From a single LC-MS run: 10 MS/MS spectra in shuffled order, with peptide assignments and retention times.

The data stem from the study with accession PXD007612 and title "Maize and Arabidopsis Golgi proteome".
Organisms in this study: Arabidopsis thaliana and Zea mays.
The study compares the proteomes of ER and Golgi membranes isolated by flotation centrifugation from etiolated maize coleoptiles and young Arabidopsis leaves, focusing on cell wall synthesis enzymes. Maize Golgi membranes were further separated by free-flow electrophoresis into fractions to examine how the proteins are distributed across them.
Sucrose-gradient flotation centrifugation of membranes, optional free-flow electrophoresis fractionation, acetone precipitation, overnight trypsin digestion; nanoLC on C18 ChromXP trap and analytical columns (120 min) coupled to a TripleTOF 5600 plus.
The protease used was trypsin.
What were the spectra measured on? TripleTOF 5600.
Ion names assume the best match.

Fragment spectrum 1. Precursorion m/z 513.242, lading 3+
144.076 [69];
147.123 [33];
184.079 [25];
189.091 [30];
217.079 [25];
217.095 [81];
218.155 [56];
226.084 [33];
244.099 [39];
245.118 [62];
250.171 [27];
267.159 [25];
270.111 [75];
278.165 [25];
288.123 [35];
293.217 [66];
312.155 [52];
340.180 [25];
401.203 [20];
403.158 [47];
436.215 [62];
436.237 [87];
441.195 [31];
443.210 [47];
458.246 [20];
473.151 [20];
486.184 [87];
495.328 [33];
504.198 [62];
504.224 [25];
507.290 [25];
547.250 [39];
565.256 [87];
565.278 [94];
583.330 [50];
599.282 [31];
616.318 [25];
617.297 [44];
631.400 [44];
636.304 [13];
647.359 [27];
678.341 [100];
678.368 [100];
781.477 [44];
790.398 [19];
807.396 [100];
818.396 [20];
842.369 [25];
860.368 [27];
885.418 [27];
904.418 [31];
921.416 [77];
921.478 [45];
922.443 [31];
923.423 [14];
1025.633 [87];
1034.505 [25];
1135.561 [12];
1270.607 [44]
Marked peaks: 189.091 a2; 217.079 b2; 218.155 y2; 270.111 b3-H2O; 288.123 b3; 401.203 int. ADTI; 403.158 b4; 436.215 y4; 486.184 b5-H2O; 504.198 b5; 547.250 y5-H2O; 565.256 y5; 599.282 b6-H2O; 617.297 b6; 678.341 y6; 807.396 y7; 842.369 b8-H2O; 860.368 b8; 904.418 y8-NH3; 921.416 y8; 1034.505 y9; 1135.561 y10
Interpretation: DTADTINELESMAK
P(correct): 99%
RT (min): 45.4

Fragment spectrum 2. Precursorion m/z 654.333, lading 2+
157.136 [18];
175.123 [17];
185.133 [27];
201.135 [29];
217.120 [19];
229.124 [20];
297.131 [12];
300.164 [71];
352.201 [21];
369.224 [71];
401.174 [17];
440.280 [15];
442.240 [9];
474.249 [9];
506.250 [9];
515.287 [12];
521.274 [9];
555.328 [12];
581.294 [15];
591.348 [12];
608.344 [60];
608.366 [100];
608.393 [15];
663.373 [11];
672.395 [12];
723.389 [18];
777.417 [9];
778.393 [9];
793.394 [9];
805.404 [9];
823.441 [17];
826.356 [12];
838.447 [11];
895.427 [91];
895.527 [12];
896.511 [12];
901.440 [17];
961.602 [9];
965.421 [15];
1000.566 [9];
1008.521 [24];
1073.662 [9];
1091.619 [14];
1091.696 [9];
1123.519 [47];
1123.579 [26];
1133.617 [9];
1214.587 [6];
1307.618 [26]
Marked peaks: 157.136 a2; 175.123 y1; 185.133 b2; 229.124 int. LD; 300.164 b3; 352.201 y3-NH3; 369.224 y3; 401.174 int. DIGD; 440.280 y4; 591.348 y6-NH3; 608.344 y6; 723.389 y7; 838.447 y8; 895.427 y9; 1008.521 y10; 1123.519 y11
Interpretation: ALDIGDDPAAPPR
P(correct): 99%
RT (min): 30.1

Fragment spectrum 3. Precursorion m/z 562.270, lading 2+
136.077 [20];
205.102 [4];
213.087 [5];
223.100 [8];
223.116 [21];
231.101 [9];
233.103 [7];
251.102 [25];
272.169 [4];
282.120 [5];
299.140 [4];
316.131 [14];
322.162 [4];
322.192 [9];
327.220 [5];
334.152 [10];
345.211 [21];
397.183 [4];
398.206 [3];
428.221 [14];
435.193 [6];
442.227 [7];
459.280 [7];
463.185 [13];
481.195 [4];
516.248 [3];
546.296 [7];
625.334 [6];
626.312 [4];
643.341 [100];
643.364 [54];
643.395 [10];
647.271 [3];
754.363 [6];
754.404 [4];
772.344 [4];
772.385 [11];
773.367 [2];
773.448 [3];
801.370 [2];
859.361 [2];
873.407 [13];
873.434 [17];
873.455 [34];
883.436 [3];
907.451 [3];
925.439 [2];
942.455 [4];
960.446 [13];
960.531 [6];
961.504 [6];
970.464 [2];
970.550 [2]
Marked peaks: 136.077 Imm-Y; 213.087 int. TE-H2O; 223.100 a2; 231.101 int. TE; 251.102 b2; 299.140 int. PSN; 322.162 y6 2+; 345.211 y3; 428.221 y8-H2O 2+; 442.227 y4-NH3; 463.185 b4-H2O; 481.195 b4; 546.296 y5; 625.334 y6-H2O; 626.312 y6-NH3; 643.341 y6; 647.271 b6-H2O; 754.363 y7-H2O; 772.385 y7; 859.361 b8-NH3; 873.434 y8; 942.455 y9-H2O; 960.446 y9
Interpretation: YSTEPSNPTK
P(correct): 99%
RT (min): 14.8

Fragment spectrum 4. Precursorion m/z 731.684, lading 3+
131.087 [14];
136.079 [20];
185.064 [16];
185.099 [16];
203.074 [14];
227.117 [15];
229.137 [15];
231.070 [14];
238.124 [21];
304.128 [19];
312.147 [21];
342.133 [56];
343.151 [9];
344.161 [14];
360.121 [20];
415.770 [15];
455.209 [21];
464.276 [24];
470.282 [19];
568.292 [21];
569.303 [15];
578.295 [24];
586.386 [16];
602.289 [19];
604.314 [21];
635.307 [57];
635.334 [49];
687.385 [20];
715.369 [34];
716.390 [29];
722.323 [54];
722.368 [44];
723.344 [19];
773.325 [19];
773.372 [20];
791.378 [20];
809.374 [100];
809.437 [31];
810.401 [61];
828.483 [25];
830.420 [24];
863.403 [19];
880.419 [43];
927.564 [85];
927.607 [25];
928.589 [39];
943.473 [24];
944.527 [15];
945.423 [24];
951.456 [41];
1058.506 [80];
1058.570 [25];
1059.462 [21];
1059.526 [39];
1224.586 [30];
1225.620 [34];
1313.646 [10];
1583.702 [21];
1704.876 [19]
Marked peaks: 342.133 int. PED; 455.209 b4; 568.292 b5; 569.303 b5 isotope; 578.295 y5; 602.289 int. PEDLF; 635.307 y6; 715.369 b6; 722.323 y7; 791.378 y8-H2O; 809.374 y8; 828.483 b7; 863.403 y9-NH3; 880.419 y9; 943.473 b8; 951.456 y10; 1058.506 b9; 1059.526 b9 isotope; 1224.586 b11-H2O; 1313.646 b12
Interpretation: IPEDLFLDDPSAASSGNTTSR
P(correct): 99%
RT (min): 41.1

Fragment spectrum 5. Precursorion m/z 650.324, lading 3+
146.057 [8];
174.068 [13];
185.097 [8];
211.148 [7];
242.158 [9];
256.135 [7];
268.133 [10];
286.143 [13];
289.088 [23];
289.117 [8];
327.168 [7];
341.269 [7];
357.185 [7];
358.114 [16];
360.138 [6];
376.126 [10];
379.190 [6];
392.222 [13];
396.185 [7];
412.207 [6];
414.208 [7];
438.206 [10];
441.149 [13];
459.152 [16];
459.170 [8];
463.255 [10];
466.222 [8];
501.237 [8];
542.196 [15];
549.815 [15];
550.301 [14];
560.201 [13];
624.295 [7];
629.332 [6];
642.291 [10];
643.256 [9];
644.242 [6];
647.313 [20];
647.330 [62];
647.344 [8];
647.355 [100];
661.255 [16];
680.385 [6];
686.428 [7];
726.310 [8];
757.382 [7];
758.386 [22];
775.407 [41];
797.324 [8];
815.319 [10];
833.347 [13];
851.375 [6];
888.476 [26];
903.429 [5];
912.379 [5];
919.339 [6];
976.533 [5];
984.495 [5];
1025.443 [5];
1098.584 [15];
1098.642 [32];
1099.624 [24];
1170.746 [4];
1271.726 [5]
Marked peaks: 174.068 b1; 185.097 int. PS; 211.148 int. PL; 242.158 int. LQ; 256.135 int. PSA; 289.088 b2; 327.168 int. PSAA; 358.114 b3-H2O; 376.126 b3; 379.190 y8-H2O 2+; 392.222 y4; 414.208 int. PSAAS; 459.152 b4-H2O; 463.255 y5; 501.237 int. PSAASS; 549.815 y11 2+; 550.301 y6; 560.201 b5-H2O; 629.332 y7-H2O; 647.330 y7; 661.255 b6-H2O; 757.382 y8-H2O; 758.386 y8-NH3; 775.407 y8; 833.347 b8-H2O; 851.375 b8; 888.476 y9; 1098.642 y11
Interpretation: [Acetyl]-MDSTTTTAPLLQPSAASSK
P(correct): 99%
RT (min): 39.6

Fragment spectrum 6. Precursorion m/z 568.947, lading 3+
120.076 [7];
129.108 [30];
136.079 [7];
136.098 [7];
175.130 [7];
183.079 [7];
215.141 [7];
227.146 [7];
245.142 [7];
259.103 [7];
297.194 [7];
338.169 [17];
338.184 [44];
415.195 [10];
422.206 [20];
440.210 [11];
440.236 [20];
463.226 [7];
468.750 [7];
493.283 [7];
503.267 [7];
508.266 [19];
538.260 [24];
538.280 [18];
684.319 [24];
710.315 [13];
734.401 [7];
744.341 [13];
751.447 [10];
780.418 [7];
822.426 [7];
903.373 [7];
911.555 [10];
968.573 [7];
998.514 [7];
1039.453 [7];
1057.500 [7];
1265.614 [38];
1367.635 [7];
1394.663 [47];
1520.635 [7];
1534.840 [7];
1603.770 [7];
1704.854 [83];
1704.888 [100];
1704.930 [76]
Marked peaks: 183.079 b2; 338.184 y2; 415.195 int. ERE; 422.206 b4-H2O; 440.210 b4; 463.226 b8 2+; 468.750 y7 2+; 538.260 y4; 684.319 b12 2+; 780.418 y6; 1265.614 y10; 1367.635 b12; 1394.663 y11
Interpretation: [Gln->pyro-Glu]-QAKEEAEREIAEYR
P(correct): 99%
RT (min): 30.2

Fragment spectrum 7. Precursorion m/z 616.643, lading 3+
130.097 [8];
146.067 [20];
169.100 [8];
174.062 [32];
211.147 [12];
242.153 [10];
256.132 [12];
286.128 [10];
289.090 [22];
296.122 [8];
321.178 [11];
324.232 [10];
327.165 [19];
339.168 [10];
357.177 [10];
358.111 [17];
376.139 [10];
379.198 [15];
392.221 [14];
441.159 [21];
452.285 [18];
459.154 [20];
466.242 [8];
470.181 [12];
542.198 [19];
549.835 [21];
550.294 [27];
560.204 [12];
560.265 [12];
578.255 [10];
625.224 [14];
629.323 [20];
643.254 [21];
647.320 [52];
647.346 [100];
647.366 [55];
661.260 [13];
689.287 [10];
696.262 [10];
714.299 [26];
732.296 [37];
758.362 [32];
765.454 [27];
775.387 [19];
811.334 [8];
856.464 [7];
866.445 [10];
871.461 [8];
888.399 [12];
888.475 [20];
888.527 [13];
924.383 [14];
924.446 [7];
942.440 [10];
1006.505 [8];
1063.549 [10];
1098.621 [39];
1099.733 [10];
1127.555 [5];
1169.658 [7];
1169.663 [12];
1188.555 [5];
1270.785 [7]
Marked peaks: 146.067 a1; 169.100 int. AP; 174.062 b1; 211.147 int. PL; 242.153 int. LQ; 256.132 int. PSA; 289.090 b2; 321.178 y3; 324.232 int. PLL; 327.165 int. PSAA; 358.111 b3-H2O; 379.198 y8-H2O 2+; 392.221 y4; 452.285 int. PLLQ; 459.154 b4-H2O; 549.835 y11 2+; 550.294 y6; 560.204 b5-H2O; 629.323 y7-H2O; 647.346 y7; 661.260 b6-H2O; 732.296 b7-H2O; 758.362 y8-NH3; 775.387 y8; 871.461 y9-NH3; 888.475 y9; 942.440 b9-H2O; 1098.621 y11; 1169.658 y12
Interpretation: [Acetyl]-MDSTTTAPLLQPSAASSK
P(correct): 99%
RT (min): 39.7

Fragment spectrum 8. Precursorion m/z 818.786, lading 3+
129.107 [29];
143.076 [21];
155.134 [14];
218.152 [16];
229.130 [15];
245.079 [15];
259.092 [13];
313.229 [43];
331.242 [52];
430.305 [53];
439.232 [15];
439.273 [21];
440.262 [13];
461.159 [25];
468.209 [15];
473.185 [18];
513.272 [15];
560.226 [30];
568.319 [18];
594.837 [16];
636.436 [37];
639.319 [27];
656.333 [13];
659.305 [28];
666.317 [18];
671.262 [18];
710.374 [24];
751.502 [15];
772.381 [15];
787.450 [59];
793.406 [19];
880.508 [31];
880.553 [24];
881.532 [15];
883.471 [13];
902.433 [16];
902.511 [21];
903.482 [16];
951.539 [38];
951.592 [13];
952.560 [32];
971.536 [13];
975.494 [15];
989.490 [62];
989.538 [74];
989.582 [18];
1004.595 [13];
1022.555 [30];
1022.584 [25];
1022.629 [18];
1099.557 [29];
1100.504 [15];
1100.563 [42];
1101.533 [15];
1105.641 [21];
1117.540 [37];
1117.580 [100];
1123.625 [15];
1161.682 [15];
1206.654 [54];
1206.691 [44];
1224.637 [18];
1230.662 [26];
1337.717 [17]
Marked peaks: 218.152 y2; 245.079 int. DE; 259.092 int. EE; 313.229 b3; 331.242 y3; 430.305 y4; 473.185 int. DEEV; 636.436 b6; 787.450 y7; 880.508 b8; 902.511 y8; 951.539 b9; 971.536 y9-H2O; 989.538 y9; 1004.595 b10-H2O; 1022.584 b10; 1099.557 y10-H2O; 1100.563 y10-NH3; 1105.641 b11-H2O; 1117.580 y10; 1123.625 b11; 1206.691 b12-H2O; 1224.637 b12; 1230.662 y11; 1337.717 b13
Interpretation: KLAPILDEAATTLQSDEEVVIAK
P(correct): 99%
RT (min): 53.0

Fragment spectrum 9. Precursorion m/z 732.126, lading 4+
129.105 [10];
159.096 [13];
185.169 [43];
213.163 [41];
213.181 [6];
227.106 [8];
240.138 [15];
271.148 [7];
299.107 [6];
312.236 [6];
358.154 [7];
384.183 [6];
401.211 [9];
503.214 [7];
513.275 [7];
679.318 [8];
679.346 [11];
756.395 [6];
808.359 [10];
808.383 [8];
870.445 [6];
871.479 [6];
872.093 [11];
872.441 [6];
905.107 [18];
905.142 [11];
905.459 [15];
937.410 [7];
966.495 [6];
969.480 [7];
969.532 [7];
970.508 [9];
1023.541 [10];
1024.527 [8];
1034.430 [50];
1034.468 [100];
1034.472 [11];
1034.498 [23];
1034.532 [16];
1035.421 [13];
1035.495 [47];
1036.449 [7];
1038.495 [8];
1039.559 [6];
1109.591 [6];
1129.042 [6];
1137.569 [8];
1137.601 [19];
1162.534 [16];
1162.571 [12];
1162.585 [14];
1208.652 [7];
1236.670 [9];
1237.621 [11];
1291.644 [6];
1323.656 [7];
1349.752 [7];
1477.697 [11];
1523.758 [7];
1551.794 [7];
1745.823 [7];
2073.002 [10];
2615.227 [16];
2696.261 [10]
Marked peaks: 159.096 Imm-W; 185.169 a2; 213.163 b2; 312.236 b3; 358.154 int. NGW; 384.183 y3-NH3; 401.211 y3; 503.214 int. PEEF; 679.318 y5; 808.359 y6; 872.093 y22 3+; 872.441 y22 3+ isotope; 905.107 y23 3+; 937.410 y7; 1034.468 y8; 1129.042 y19 2+; 1162.571 y9; 1291.644 y10; 1349.752 b13; 1477.697 y11; 2073.002 y17; 2696.261 y23-NH3
Interpretation: VLVNGWAIGRDPAVWEKPEEFMPER
P(correct): 99%
RT (min): 48.0

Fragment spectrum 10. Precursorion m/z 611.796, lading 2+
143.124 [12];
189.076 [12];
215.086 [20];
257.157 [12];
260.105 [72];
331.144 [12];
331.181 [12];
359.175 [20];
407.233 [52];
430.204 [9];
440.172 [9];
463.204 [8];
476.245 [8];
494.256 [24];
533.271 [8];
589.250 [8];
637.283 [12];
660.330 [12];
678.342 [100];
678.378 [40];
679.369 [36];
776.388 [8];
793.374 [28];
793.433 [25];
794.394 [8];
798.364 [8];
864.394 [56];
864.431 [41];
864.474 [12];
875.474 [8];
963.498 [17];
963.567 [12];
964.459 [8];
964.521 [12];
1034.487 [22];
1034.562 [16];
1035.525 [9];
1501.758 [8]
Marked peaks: 189.076 b2; 260.105 b3; 331.181 a4; 359.175 b4; 407.233 y3; 430.204 b5; 476.245 y4-H2O; 494.256 y4; 660.330 y6-H2O; 678.342 y6; 793.374 y7; 798.364 b9-H2O; 864.394 y8; 963.498 y9; 1034.487 y10
Interpretation: GMAVADPSSPYK
P(correct): 99%
RT (min): 24.9